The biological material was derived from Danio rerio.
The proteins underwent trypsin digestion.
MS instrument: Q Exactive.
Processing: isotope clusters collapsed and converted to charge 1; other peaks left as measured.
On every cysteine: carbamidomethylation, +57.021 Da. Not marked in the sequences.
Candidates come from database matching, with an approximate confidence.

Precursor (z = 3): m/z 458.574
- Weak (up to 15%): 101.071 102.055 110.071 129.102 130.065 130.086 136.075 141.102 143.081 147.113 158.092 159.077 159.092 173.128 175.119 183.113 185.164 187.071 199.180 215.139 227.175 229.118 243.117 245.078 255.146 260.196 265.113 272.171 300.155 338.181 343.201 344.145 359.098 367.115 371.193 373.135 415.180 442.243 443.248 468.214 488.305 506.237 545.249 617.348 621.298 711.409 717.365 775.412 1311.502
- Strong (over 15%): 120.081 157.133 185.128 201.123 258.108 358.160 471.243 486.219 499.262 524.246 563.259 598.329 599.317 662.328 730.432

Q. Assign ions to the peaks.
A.
m/z 175.119: y1 +R
m/z 272.171: y2 +P
m/z 506.237: y4 +SM[+15.9949]
m/z 563.259: y5 +G
m/z 662.328: y6 +V
m/z 775.412: y7 +L
m/z 229.118: b2 +DL
m/z 344.145: b3 +D
m/z 415.180: b4 +A
m/z 486.219: b5 +A
m/z 158.092: y1-17
m/z 255.146: y2-17
m/z 442.243: y4-64
m/z 499.262: y5-64
m/z 545.249: y5-18
m/z 598.329: y6-64
m/z 711.409: y7-64
m/z 201.123: a2
m/z 258.108: internal DAA
m/z 300.155: internal LDA
m/z 371.193: internal LDAA

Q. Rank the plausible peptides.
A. DLDAAILVGSM[+15.9949]PR
Confidence: 0.99